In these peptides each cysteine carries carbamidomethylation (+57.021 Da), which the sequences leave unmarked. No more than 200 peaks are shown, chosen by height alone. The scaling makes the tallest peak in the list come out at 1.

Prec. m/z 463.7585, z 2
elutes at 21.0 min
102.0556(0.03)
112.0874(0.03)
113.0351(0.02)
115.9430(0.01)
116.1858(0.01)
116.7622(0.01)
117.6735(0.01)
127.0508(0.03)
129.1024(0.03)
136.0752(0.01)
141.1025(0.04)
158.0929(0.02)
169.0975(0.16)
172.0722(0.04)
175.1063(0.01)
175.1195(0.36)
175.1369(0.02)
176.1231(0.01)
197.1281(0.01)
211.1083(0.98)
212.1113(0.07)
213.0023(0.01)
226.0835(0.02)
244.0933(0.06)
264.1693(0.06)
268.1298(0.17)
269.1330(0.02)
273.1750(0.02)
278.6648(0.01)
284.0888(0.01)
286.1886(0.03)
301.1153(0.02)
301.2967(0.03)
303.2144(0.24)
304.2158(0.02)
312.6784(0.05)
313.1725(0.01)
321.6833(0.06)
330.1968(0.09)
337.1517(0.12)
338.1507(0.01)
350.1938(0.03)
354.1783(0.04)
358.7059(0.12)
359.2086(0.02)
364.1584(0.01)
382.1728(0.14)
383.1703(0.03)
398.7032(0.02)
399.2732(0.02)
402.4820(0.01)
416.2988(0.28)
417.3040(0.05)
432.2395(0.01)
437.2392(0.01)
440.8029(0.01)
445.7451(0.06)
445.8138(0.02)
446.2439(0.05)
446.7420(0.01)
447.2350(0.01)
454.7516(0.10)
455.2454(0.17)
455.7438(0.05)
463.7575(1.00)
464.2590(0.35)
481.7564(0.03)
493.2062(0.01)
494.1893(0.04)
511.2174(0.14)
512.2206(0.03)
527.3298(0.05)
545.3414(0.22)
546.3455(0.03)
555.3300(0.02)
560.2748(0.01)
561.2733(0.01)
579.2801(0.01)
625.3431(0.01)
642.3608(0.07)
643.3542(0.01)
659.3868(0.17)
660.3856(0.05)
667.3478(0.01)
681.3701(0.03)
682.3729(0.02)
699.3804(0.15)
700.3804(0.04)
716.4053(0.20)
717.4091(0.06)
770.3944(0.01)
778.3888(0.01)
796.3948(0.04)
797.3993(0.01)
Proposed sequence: LD[Dehydrated]GNEIKR (prob. 90%)
PTMs: dehydration on D2 | Chemical formula: C39H67N13O13 | Error: +4.7 ppm | Bond coverage: 6 of 7 | Protein: Fibromodulin (FMOD, Q06828) | Protein positions: 350-357 | Precursor neutral mass: 925.502 Da | Order not fixed by the main ion series: L1-D2
Fragment matches: 102.0556 immonium E, 112.0874 immonium R-NH3, 158.0929 y1-NH3, 172.0722 internal GN, 175.1195 y1, 176.1231 y1 iso1, 211.1083 b2, 212.1113 b2 iso1, 226.0835 internal NE-H2O, 244.0933 internal NE, 264.1693 y4-H2O++, 268.1298 b3, 269.1330 b3 iso1, 273.1750 y4++, 286.1886 y2-NH3, 301.1153 internal GNE, 303.2144 y2, 304.2158 y2 iso1, 321.6833 y5-NH3++, 330.1968 y5++, 350.1938 y6-NH3++, 354.1783 a4, 358.7059 y6++, 359.2086 y6++ iso1, 364.1584 b4-H2O, 382.1728 b4, 398.7032 y7-NH3++, 399.2732 y3-NH3, 416.2988 y3, 417.3040 y3 iso1, 454.7516 precursor-H2O++, 455.2454 precursor-NH3++, 455.7438 precursor-NH3++ iso1, 463.7575 precursor++, 464.2590 precursor++ iso1, 493.2062 b5-H2O, 494.1893 b5-NH3, 511.2174 b5, 512.2206 b5 iso1, 527.3298 y4-H2O, 545.3414 y4, 546.3455 y4 iso1, 642.3608 y5-NH3, 659.3868 y5, 660.3856 y5 iso1, 699.3804 y6-NH3, 700.3804 y6-NH3 iso1, 716.4053 y6, 717.4091 y6 iso1, 796.3948 y7-NH3, 797.3993 y7-NH3 iso1

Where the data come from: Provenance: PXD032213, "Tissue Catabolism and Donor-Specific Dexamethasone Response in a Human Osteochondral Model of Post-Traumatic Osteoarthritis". Source organism: Homo sapiens. Recorded for this sample: material: articular cartilage; clinical group: normal (Collins grade 0-1); treatment: no treatment; time: 21 days culture; medium: low-glucose phenol red-free DMEM. Proteins were cut into peptides with trypsin. Recorded with HCD fragmentation (instrument: Q Exactive HF-X).